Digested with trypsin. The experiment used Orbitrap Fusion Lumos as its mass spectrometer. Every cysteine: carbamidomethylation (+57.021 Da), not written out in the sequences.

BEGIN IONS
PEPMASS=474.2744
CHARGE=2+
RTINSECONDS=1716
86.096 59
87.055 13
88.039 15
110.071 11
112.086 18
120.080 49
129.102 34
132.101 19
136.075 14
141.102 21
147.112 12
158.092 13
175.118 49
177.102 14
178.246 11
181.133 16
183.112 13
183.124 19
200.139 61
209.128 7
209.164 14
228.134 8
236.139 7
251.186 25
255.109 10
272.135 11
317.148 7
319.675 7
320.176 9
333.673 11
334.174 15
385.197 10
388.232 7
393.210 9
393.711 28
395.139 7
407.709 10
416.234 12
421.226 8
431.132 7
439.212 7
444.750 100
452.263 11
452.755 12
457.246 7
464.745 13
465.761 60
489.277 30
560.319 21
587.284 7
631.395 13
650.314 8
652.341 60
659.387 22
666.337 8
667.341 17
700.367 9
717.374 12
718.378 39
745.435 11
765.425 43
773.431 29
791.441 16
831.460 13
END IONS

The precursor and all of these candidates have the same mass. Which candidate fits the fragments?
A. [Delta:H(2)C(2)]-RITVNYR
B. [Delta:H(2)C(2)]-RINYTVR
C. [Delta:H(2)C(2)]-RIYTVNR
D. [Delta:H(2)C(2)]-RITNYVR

C, namely [Delta:H(2)C(2)]-RIYTVNR. Number of matched b and y ions: 5 for A, 5 for B, 9 for C and 5 for D.

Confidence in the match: 85%
Annotation:
Imm-L/I 86.096
Imm-N 87.055
Imm-R-NH3 112.086
Imm-Y 136.075
y1-NH3 158.092
y1 175.118
b1 183.124
y4-H2O^2+ 236.139
y2-NH3 272.135
y3 388.232
precursor-NH3^2+ 465.761
y4 489.277
b4 560.319
a5 631.395
y5 652.341
b5 659.387
a6 745.435
y6 765.425
b6 773.431